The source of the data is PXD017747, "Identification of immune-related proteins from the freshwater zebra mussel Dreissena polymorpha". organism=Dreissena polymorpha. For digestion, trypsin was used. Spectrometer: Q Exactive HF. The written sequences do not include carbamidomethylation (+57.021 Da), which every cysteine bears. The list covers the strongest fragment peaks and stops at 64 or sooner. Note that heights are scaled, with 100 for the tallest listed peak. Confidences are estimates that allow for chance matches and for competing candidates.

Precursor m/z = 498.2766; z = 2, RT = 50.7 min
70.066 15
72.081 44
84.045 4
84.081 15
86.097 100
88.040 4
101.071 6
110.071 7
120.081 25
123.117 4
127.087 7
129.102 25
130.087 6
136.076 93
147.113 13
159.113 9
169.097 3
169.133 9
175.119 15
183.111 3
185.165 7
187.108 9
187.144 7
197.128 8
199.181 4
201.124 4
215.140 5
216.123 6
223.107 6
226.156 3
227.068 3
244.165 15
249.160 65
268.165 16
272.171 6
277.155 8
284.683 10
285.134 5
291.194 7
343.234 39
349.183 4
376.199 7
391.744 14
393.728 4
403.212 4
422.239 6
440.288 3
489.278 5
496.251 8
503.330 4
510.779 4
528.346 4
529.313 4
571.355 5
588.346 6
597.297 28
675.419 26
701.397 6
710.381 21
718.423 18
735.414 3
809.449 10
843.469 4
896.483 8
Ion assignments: y1 (175.119); y3 (349.183); y4 (496.251); y5 (597.297); y6 (710.381); y7 (809.449); y8 (896.483); b2 (187.108); b2-H2O (169.097); b3-H2O (268.165); a2 (159.113); precursor-H2O++ (489.278); immonium V (72.081); immonium L/I (86.097); immonium F (120.081)
Best hit: VSVITFSSR
Assignment confidence: 90%
Calculated monoisotopic mass: 994.5447 Da; Precursor error: -6.1 ppm; Matched intensity: 36%; Backbone bonds with an ion: 7 of 8; Observed mass: 994.539 Da